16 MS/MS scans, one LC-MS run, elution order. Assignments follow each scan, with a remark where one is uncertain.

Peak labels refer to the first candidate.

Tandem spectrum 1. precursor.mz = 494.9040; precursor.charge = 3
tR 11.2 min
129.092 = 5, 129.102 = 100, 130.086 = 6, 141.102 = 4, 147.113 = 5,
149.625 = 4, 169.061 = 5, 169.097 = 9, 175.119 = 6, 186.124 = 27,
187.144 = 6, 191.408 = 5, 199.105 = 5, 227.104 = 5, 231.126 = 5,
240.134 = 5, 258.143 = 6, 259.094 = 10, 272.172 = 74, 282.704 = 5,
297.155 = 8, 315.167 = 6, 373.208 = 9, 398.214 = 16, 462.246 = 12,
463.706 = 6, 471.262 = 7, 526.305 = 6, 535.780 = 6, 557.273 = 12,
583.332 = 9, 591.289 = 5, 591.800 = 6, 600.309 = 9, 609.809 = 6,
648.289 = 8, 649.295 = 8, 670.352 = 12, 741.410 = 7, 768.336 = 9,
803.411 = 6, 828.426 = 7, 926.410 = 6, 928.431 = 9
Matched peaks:
175.119: y1 +R
272.172: y2 +P
768.336: y7
926.410: y9 +SA
463.706: y9++
649.295: y12++ +EEL
186.124: b2 +GK
315.167: b3 +E
398.214: y4-H3PO4
526.305: y5-H3PO4
583.332: y6-H3PO4
741.410: y8-H3PO4
828.426: y9-H3PO4
471.262: y10-H3PO4++
535.780: y11-H3PO4++
600.309: y12-H3PO4++
169.097: b2-NH3
297.155: b3-H2O
557.273: b12-H3PO4++
462.246: prec-H3PO4+++
240.134: int(KE-H2O)
258.143: int(KE)
259.094: int(EE)
Likeliest peptide: GKEELSASGKGS[Phospho]PR
Assignment confidence: high, 99%
Protein: Apoptosis-inducing factor 3 (Aifm3, Q3TY86); Order taken from the database: G1-K2, E4-L5, S6-A7, S8-S12

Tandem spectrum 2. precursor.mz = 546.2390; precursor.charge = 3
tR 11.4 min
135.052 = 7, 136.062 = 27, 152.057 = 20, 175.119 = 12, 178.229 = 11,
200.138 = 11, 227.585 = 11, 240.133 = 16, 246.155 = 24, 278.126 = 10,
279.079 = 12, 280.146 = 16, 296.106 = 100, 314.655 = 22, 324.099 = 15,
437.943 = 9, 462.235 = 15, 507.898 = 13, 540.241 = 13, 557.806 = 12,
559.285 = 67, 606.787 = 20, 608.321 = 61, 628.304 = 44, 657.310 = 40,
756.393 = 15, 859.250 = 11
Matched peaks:
175.119: y1 +R
246.155: y2 +A
462.235: y4 +SE
559.285: y5 +P
280.146: y5++
606.787: y10++
657.310: y11++ +T
324.099: b2 +C[Carbamidomethyl]Y
628.304: y6-H3PO4
314.655: y6-H3PO4++
756.393: y7-H3PO4
557.806: y10-H3PO4++
608.321: y11-H3PO4++
296.106: a2
540.241: prec-H2O+++
Likeliest peptide: C[Carbamidomethyl]YTTEKKS[Phospho]PSEAR
Assignment confidence: high, 99%
Protein: Microtubule-associated protein 1B (Map1b, P14873); Order taken from the database: C1-Y2, T4-S8, S10-E11

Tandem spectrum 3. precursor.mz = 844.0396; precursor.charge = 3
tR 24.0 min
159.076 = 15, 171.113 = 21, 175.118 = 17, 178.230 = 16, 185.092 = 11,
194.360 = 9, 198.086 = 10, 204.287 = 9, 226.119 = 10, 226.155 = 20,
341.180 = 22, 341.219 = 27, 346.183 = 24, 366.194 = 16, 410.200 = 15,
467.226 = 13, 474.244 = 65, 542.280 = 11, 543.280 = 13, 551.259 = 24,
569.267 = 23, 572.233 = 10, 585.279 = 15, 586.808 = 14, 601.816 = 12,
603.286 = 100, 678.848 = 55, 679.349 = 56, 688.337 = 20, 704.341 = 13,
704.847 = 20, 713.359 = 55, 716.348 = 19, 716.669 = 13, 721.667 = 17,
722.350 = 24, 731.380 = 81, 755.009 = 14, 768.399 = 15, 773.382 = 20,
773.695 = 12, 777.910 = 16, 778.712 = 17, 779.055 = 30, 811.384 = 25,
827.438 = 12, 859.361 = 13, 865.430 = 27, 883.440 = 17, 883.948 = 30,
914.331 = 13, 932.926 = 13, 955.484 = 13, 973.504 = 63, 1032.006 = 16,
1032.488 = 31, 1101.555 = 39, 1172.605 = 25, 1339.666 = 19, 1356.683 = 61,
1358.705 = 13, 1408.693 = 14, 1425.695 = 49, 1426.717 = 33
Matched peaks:
175.118: y1 +R
346.183: y3 +GN
474.244: y4 +Q
603.286: y5 +E
731.380: y6 +K
366.194: y6++
973.504: y8 +EL
1101.555: y9 +Q
1172.605: y10 +A
586.808: y10++
1356.683: y12 +PS
678.848: y12++
171.113: b2 +LG
585.279: y5-H2O
713.359: y6-H2O
827.438: y7-NH3
955.484: y8-H2O
542.280: y9-H2O++
1339.666: y12-NH3
1425.695: y13-H3PO4
883.440: y16-H3PO4++
569.267: b8-H3PO4
811.384: prec-H3PO4+++
159.076: int(GT)
185.092: int(PS)
341.180: int(PDK)
679.349: y12++ 13C
883.948: y16-H3PO4++ 13C
Likeliest peptide: LGTGGGGS[Phospho]PDKS[Phospho]PSAQELKEQGNR
Assignment confidence: medium, 65%
Other contenders: LGT[Phospho]GGGGSPDKS[Phospho]PSAQELKEQGNR (very low, 35%)
Positional isomers that this scan does not fully resolve.
Protein: E3 ubiquitin-protein ligase CHIP (Stub1, Q9WUD1)

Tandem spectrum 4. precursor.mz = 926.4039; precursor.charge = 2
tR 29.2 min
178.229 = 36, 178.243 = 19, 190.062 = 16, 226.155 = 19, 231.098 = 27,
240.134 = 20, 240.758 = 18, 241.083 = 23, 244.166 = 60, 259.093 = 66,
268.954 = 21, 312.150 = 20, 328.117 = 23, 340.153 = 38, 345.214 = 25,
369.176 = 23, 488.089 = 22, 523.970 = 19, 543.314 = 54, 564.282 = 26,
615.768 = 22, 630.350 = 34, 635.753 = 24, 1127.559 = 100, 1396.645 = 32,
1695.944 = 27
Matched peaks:
244.166: y2 +PK
345.214: y3 +T
543.314: y5 +PT
630.350: y6 +S
1127.559: y11
564.282: y11++
259.093: b2 +EE
226.155: y2-H2O
241.083: b2-H2O
340.153: b3-H2O
231.098: a2
Likeliest peptide: EEVAS[Phospho]EPEEAASPTTPK
Assignment confidence: fairly high, 90%
Protein: Nucleolar protein 56 (Nop56, Q9D6Z1); Order taken from the database: V3-E6, P7-A11, P13-T14, P16-K17

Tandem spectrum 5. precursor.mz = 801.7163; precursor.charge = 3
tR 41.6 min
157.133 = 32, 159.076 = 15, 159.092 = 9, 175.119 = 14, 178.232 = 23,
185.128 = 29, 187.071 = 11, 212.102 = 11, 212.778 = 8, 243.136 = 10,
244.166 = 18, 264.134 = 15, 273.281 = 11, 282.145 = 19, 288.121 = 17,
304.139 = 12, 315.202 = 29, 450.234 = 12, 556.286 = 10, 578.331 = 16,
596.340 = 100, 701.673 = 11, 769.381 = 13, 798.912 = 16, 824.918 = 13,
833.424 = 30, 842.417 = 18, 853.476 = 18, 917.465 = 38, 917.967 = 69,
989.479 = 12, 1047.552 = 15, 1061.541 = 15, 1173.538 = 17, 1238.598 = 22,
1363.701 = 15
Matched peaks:
315.202: y3 +PAK
596.340: y6 +PPS
853.476: y9 +SGL
1047.552: y11 +GH
798.912: y16++
185.128: b2 +LA
578.331: y6-H2O
833.424: y17-H3PO4++
917.465: y19-H3PO4++
157.133: a2
159.076: int(TG)
187.071: int(GE)
264.134: int(PPS-H2O)
282.145: int(PPS)
450.234: int(PPSPA)
917.967: y19-H3PO4++ 13C
Likeliest peptide: LATGEPAS[Phospho]PHDSLGHSGLPPSPAK
Assignment confidence: fairly high, 90%
Protein: Voltage-dependent P/Q-type calcium channel subunit alpha-1A (Cacna1a, P97445); Order taken from the database: L1-A2, T3-S8, P9-L13, G14-H15, S16-L18, P19-S21, P22-K24

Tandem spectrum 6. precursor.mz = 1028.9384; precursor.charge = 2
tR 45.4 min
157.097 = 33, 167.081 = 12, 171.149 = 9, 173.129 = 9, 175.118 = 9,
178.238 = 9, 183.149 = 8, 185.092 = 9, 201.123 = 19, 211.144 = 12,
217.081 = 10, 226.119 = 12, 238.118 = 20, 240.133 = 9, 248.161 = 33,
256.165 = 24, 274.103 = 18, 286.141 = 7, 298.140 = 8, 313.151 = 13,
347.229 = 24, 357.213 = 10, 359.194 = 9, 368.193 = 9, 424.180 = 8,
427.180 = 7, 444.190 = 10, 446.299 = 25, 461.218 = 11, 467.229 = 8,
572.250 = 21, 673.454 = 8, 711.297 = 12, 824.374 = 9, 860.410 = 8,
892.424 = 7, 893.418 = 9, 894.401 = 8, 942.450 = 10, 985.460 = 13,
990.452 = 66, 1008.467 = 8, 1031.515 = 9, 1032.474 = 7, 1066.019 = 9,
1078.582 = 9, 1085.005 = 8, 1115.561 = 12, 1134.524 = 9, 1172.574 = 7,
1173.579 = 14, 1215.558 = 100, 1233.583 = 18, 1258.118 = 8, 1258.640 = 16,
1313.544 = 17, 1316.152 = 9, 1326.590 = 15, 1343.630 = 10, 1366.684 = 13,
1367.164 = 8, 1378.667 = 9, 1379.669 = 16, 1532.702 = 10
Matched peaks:
175.118: y1 +R
711.297: y6
824.374: y7 +L
1313.544: y11
990.452: y9-H3PO4
1215.558: y11-H3PO4
1343.630: y12-H3PO4
467.229: b6-H2O
313.151: int(PSAG)
444.190: int(PSAGM)
572.250: int(PSAGMQ)
Likeliest peptide: TAPSAGMQPQPS[Phospho]LC[Carbamidomethyl]SSAMR
Assignment confidence: fairly high, 90%
Protein: calcium/calmodulin-dependent protein kinase (Camk2g, A0A2I3BQP6); Order taken from the database: T1-Q8, P9-S12, C14-M18

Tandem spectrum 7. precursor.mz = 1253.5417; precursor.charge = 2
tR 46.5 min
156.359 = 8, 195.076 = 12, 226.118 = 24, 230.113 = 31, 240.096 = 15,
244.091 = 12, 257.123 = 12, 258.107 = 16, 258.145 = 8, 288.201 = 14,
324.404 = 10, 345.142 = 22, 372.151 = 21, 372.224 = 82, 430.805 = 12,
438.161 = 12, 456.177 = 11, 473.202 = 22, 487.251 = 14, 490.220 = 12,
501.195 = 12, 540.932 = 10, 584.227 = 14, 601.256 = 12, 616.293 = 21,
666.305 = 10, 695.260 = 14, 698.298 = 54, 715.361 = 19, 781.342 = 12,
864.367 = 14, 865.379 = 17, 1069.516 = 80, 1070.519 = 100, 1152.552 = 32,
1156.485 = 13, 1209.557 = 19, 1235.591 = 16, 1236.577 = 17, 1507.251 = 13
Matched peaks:
372.224: y3 +PQK
487.251: y4 +D
616.293: y5 +E
715.361: y6 +V
1069.516: y10
230.113: b2 +TQ
345.142: b3 +D
473.202: b4 +Q
601.256: b5 +Q
258.145: y2-NH3
1152.552: y11-H3PO4
456.177: b4-NH3
584.227: b5-NH3
226.118: int(PQ)
240.096: int(QE-H2O)
244.091: int(QD)
257.123: int(QQ)
258.107: int(QE)
372.151: int(QDQ)
501.195: int(DQQE)
1070.519: y10 13C
Likeliest peptide: TQDQQEYYVTT[Phospho]PGAEVEDPQK
Assignment confidence: fairly high, 90%
Protein: Ankyrin-2 (Ank2, Q8C8R3); Order taken from the database: T1-Q2, E6-T11, P12-E15, P19-K21

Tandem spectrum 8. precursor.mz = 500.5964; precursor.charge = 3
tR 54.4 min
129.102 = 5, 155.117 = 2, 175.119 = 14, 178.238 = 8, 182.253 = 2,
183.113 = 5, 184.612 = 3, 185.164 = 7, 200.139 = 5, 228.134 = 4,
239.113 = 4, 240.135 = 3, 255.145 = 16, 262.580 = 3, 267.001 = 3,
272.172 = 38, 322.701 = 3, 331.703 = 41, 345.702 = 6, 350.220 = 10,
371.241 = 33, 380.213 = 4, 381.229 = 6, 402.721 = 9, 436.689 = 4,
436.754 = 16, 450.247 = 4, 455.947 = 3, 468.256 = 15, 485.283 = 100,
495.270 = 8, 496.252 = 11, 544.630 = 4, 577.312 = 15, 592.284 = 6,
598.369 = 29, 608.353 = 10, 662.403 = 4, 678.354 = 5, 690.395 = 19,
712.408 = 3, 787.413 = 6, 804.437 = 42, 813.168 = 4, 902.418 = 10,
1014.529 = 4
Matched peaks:
175.119: y1 +R
272.172: y2 +P
371.241: y3 +V
485.283: y4 +N
598.369: y5 +I
712.408: y6 +N
350.220: b3 +LVH
902.418: b8
255.145: y2-NH3
468.256: y4-NH3
577.312: b6-H3PO4
690.395: b7-H3PO4
345.702: b7-H3PO4++
804.437: b8-H3PO4
402.721: b8-H3PO4++
185.164: a2
200.139: int(LN-CO)
228.134: int(LN)
239.113: int(HT)
Likeliest peptide: LVHTGS[Phospho]LNINVPR
Assignment confidence: medium, 80%
Other contenders: LVHT[Phospho]GSLNINVPR (very low, 20%)
Positional isomers that this scan does not fully resolve.
Protein: 3',5'-cyclic-AMP phosphodiesterase 4A (Pde4a, O89084)

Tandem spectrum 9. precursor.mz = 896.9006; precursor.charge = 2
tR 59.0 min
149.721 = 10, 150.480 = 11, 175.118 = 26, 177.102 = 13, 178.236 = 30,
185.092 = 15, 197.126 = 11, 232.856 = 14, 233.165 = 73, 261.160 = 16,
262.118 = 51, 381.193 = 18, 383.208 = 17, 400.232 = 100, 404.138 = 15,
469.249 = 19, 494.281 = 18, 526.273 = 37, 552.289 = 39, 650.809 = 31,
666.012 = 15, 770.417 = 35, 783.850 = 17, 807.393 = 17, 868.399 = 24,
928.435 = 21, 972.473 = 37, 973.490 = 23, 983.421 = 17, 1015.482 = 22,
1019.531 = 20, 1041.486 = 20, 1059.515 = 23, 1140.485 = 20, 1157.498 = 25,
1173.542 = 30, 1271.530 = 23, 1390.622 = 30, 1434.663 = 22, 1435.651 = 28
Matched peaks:
175.118: y1 +R
400.232: y3 +PQ
868.399: y7
983.421: y8 +D
1157.498: y10 +SS
1271.530: y11 +N
261.160: b2 +LF
383.208: y3-NH3
469.249: y4-H3PO4
770.417: y7-H3PO4
972.473: y9-H3PO4
1059.515: y10-H3PO4
1173.542: y11-H3PO4
1434.663: y14-H3PO4
233.165: a2
262.118: int(FN)
Likeliest peptide: LFGGFNSSDTVTS[Phospho]PQR
Assignment confidence: fairly high, 95%
Protein: Proto-oncogene tyrosine-protein kinase Src (Src, P05480); Order taken from the database: L1-F2, G3-F5, T10-S13, P14-Q15

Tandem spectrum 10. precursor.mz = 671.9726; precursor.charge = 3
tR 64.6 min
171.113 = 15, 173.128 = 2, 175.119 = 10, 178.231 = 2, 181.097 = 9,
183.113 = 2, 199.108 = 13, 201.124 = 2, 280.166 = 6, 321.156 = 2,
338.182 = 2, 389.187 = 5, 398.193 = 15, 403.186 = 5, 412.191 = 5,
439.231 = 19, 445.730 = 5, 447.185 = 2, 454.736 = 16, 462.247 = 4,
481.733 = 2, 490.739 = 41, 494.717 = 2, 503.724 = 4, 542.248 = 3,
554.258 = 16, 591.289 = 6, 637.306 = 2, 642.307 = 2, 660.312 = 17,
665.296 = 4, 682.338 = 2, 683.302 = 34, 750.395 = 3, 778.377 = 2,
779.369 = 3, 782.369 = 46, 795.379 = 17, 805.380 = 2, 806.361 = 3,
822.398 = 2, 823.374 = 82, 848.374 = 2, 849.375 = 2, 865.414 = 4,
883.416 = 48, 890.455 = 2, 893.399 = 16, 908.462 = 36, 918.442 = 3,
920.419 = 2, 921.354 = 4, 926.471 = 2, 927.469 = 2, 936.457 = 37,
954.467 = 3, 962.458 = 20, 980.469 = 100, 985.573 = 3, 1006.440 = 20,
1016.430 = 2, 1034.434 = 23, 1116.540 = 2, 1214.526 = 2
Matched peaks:
175.119: y1 +R
338.182: y2 +Y
439.231: y3 +T
554.258: y4 +D
683.302: y5 +E
782.369: y6 +V
883.416: y7 +T
980.469: y8 +P
490.739: y8++
462.247: b4
591.289: b5 +E
921.354: b7 +S[Phospho]Y
1034.434: b8 +I
321.156: y2-NH3
665.296: y5-H2O
865.414: y7-H2O
962.458: y8-H2O
481.733: y8-H2O++
660.312: b6-H3PO4
823.374: b7-H3PO4
412.191: b7-H3PO4++
936.457: b8-H3PO4
1016.430: b8-H2O
1214.526: b10-H2O
1006.440: a8
171.113: int(PT-CO)
173.128: int(TV-CO)
181.097: int(PT-H2O)
183.113: int(TV-H2O)
199.108: int(PT)
201.124: int(TV)
542.248: int(PTVED)
Likeliest peptide: GTFRES[Phospho]YIPTVEDTYR
Assignment confidence: high, 99%
Protein: GTP-binding protein Di-Ras2 (Diras2, Q5PR73); Order taken from the database: G1-R4, S6-Y7

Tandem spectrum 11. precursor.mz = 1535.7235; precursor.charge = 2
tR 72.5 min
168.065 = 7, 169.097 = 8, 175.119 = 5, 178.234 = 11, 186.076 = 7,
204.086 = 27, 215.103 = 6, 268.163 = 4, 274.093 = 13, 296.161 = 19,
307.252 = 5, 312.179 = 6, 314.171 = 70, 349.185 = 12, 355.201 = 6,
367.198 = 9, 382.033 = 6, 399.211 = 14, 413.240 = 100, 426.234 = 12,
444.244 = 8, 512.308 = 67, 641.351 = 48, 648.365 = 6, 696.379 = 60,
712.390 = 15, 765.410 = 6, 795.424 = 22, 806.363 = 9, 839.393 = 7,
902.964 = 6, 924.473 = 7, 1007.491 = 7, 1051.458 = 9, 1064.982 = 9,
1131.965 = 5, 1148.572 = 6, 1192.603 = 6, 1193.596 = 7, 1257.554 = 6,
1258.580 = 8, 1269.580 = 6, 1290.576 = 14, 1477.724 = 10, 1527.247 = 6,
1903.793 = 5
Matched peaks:
175.119: y1 +R
312.179: y2 +H
399.211: y3 +S
696.379: y6 +PSL
1051.458: y9 +STS[Phospho]
1290.576: y12 +PAA
1064.982: y21++
215.103: b2 +[Acetyl]-AT
314.171: b3 +V
413.240: b4 +V
512.308: b5 +V
641.351: b6 +E
712.390: b7 +A
1192.603: y12-H3PO4
296.161: b3-H2O
795.424: b8-H2O
924.473: b9-H2O
169.097: int(PA)
1193.596: y12-H3PO4 13C
Likeliest peptide: [Acetyl]-ATVVVEATEPEPSGSIGNPAASTS[Phospho]PSLSHR
Assignment confidence: fairly high, 95%
Protein: Microtubule-associated protein 1B (Map1b, P14873); Order taken from the database: A1-T2, T8-E9, P10-N18, P19-A21, S22-S24, P25-L27

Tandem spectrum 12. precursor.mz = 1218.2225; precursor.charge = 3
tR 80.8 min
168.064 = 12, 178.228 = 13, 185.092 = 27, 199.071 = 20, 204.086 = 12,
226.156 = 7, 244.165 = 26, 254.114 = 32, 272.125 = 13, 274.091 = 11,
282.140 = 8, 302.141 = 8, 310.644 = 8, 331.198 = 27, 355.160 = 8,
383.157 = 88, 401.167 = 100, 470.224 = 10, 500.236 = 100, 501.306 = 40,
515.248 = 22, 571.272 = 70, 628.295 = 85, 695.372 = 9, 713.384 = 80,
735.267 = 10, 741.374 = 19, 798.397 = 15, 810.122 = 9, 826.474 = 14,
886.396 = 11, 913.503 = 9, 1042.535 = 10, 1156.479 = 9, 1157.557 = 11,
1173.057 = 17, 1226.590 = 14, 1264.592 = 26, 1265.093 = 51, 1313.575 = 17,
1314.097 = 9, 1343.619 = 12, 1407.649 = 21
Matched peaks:
244.165: y2 +PK
331.198: y3 +S
501.306: y5 +GL
713.384: y7 +PD
826.474: y8 +L
913.503: y9 +S
1042.535: y10 +E
1157.557: y11 +D
1313.575: y25++
185.092: b2 +[Acetyl]-AA
272.125: b3 +S
401.167: b4 +E
500.236: b5 +V
571.272: b6 +A
628.295: b7 +G
741.374: b8 +L
798.397: b9 +G
226.156: y2-H2O
695.372: y7-H2O
1226.590: y12-H3PO4
1264.592: y25-H3PO4++
1343.619: y27-H3PO4++
1407.649: y29-H3PO4++
254.114: b3-H2O
383.157: b4-H2O
470.224: int(PDGLS)
1265.093: y25-H3PO4++ 13C
Likeliest peptide: [Acetyl]-AASEVAGLGAGTPSPSESSALC[Carbamidomethyl]ASKS[Phospho]DESLPDGLSPK
Assignment confidence: low, 50%
Other contenders: [Acetyl]-AASEVAGLGAGTPS[Phospho]PSESSALC[Carbamidomethyl]ASKSDESLPDGLSPK (very low, 15%); [Acetyl]-AASEVAGLGAGTPSPSESSALC[Carbamidomethyl]AS[Phospho]KSDESLPDGLSPK (very low, 10%); [Acetyl]-AASEVAGLGAGTPSPSESS[Phospho]ALC[Carbamidomethyl]ASKSDESLPDGLSPK (very low, 5%); another sequence or form (very low, 20%)
Positional isomers that this scan does not fully resolve.
Protein: RING finger protein 214 (Rnf214, Q8BFU3)

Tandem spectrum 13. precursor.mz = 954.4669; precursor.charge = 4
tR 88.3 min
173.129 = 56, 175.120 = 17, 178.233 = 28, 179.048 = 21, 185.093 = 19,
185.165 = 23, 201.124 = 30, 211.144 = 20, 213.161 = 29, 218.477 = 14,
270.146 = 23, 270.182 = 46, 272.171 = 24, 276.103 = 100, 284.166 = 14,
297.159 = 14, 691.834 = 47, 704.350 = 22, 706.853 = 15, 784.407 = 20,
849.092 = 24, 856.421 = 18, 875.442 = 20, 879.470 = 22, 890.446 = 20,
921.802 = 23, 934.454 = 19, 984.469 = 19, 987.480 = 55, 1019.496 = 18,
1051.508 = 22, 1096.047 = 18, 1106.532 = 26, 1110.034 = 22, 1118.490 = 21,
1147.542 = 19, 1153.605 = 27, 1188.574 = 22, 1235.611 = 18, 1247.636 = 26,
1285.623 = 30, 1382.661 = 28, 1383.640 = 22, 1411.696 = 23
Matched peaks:
175.120: y1 +R
704.350: y5
987.480: y7 +PW
1188.574: y9 +SN
1285.623: y10 +P
1382.661: y11 +P
691.834: y11++
856.421: y14++ +TEV
213.161: b2 +IV
270.182: b3 +G
185.165: a2
Likeliest peptide: IVGVPLELEQSTHRHT[Phospho]PETEVPPSNPWQNWTR
Assignment confidence: low, 55%
Other contenders: IVGVPLELEQS[Phospho]THRHTPETEVPPSNPWQNWTR (very low, 20%); IVGVPLELEQST[Phospho]HRHTPETEVPPSNPWQNWTR (very low, 10%); IVGVPLELEQSTHRHTPET[Phospho]EVPPSNPWQNWTR (very low, 5%)
Positional isomers that this scan does not fully resolve.
Protein: Leucine-rich repeat-containing protein 7 (Lrrc7, Q80TE7)

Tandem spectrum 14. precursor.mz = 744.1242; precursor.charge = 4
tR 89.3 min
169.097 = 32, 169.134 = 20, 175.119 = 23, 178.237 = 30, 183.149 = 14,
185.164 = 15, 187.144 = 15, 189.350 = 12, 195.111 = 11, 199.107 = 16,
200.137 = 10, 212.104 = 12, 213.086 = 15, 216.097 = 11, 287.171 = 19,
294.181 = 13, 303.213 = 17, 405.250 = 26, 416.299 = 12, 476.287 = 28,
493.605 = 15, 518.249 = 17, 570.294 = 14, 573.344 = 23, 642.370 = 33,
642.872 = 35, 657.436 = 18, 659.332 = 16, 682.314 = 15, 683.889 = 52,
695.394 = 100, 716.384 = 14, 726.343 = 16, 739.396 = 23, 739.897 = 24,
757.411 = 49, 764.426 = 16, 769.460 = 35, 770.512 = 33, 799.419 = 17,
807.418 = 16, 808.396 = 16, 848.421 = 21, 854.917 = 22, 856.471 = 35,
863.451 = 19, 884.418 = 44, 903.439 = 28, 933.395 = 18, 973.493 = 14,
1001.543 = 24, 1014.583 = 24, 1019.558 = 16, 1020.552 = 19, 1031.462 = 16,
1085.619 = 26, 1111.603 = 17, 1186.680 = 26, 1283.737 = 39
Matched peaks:
175.119: y1 +R
303.213: y2 +K
416.299: y3 +L
657.436: y5 +QL
770.512: y6 +I
1014.583: y8 +ED
1085.619: y9 +A
1186.680: y10 +T
1283.737: y11 +P
642.370: y11++
903.439: y23+++
169.097: b2 +AP
476.287: b5 +PPL
573.344: b6 +P
769.460: b8 +PV
1019.558: b10 +YS
200.137: y3-NH3++
683.889: y12-H3PO4++
863.451: y15-H3PO4++
1001.543: b10-H2O
294.181: int(PPV)
405.250: int(PPPL)
642.872: y11++ 13C
1020.552: b10 13C
Likeliest peptide: APPPLPPVYSMETET[Phospho]PTAEDIQLLKR
Assignment confidence: fairly high, 85%
Other contenders: APPPLPPVYSMET[Phospho]ETPTAEDIQLLKR (very low, 5%)
Positional isomers that this scan does not fully resolve.
Protein: Serine/threonine-protein phosphatase 2A 56 kDa regulatory subunit (Ppp2r5d, Q7TNL5); Order taken from the database: A1-P2, P4-L5, P7-V8, Y9-S10, M11-T15, E19-D20, Q22-L23

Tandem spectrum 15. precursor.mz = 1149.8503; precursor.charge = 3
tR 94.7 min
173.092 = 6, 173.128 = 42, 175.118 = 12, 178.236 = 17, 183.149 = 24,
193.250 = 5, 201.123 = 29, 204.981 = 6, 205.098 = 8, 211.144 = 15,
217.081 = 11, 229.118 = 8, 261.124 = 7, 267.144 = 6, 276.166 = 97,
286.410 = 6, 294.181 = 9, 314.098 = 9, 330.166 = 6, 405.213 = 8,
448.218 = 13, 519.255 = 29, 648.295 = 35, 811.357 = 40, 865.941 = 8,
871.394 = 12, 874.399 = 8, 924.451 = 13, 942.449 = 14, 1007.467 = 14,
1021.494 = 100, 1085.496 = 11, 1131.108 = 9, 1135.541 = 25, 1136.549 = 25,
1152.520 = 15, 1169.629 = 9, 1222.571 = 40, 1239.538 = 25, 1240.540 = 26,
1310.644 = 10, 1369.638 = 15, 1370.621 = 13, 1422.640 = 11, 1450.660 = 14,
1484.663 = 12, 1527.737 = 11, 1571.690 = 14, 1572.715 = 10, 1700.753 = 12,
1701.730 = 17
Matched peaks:
175.118: y1 +R
276.166: y2 +T
448.218: y4 +GD
519.255: y5 +A
648.295: y6 +E
811.357: y7 +Y
924.451: y8 +L
1021.494: y9 +P
1135.541: y10 +N
1222.571: y11 +S
1369.638: y12 +F
1484.663: y13 +D
1571.690: y14 +S
1700.753: y15 +E
201.123: b2 +SL
405.213: b4 +FG
1007.467: b10
874.399: b16++
1152.520: b11-H2O
1239.538: b12-H3PO4
173.128: a2
183.149: int(PI-CO)
205.098: int(FG)
211.144: int(PI)
217.081: int(ES)
229.118: int(VE)
330.166: int(TVE)
1136.549: y10 13C
1240.540: b12-H3PO4 13C
Likeliest peptide: SLFGFSGSHSYS[Phospho]PITVESDFSNPLYEAGDTR
Assignment confidence: low, 60%
Other contenders: SLFGFS[Phospho]GSHSYSPITVESDFSNPLYEAGDTR (very low, 10%); SLFGFSGS[Phospho]HSYSPITVESDFSNPLYEAGDTR (very low, 5%); SLFGFSGSHS[Phospho]YSPITVESDFSNPLYEAGDTR (very low, 5%); another sequence or form (very low, 20%)
Positional isomers that this scan does not fully resolve.
Protein: Seizure 6-like protein 2 (Sez6l2, Q4V9Z5)

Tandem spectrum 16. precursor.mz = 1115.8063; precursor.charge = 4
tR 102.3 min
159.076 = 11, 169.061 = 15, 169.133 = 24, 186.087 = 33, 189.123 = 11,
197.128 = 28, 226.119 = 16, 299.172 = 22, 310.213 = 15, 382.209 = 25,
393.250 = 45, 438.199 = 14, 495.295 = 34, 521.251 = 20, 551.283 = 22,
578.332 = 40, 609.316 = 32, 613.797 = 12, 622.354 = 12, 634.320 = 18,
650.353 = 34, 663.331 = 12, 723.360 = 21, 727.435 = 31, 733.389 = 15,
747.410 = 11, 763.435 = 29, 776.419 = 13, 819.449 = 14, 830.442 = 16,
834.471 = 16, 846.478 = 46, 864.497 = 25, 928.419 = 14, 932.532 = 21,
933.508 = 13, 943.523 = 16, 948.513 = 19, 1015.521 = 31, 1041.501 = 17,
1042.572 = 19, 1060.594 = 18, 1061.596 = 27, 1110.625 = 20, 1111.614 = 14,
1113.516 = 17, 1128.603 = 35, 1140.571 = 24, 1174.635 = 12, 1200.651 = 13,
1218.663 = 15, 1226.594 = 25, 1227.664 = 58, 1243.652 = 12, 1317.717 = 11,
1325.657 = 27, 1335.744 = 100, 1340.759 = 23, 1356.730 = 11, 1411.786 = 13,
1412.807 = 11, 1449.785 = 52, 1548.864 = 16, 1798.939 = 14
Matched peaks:
189.123: y2 +AV
727.435: y7
864.497: y8 +H
1110.625: y10 +FV
1335.744: y12 +PQ
1449.785: y13 +N
1548.864: y14 +V
1798.939: y16 +SY
186.087: b2 +GQ
382.209: b4 +PV
495.295: b5 +L
1113.516: b10
1226.594: b11 +L
1325.657: b12 +V
846.478: y8-H2O
1317.717: y12-H2O
169.061: b2-NH3
578.332: b6-H3PO4
1015.521: b10-H3PO4
1128.603: b11-H3PO4
1227.664: b12-H3PO4
1340.759: b13-H3PO4
1411.786: b14-H3PO4
159.076: int(SA)
169.133: int(PV-CO)
197.128: int(PV)
226.119: int(QP)
299.172: int(IAN)
310.213: int(PVL)
438.199: int(PPDQ)
551.283: int(PPDQL)
609.316: int(PQFVH)
650.353: int(PPDQLV)
Likeliest peptide: GQPVLT[Phospho]PPDQLVIANIDQSDFEGFSYVNPQFVHPILQSAV
Assignment confidence: fairly high, 90%
Protein: Protein kinase C alpha type (Prkca, P20444); Order taken from the database: G1-Q2, P3-V4, T6-Q10, I13-F24, S25-Y26, P29-Q30, F31-V32, P34-S38, A39-V40

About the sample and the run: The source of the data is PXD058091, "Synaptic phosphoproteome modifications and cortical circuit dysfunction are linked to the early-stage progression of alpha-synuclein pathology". organism=Mus musculus. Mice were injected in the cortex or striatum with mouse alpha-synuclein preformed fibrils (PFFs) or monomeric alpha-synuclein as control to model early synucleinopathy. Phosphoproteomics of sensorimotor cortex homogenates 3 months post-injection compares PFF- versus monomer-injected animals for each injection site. The sample: strain: C57; material: sensorimotor cortex homogenate; treatment: alpha-synuclein preformed fibrils; time: 3 months post-injection; extract: phosphopeptide enrichment (PolyMAC). Digestion protease: trypsin. Spectra were acquired by HCD fragmentation; the instrument was Orbitrap Fusion Lumos.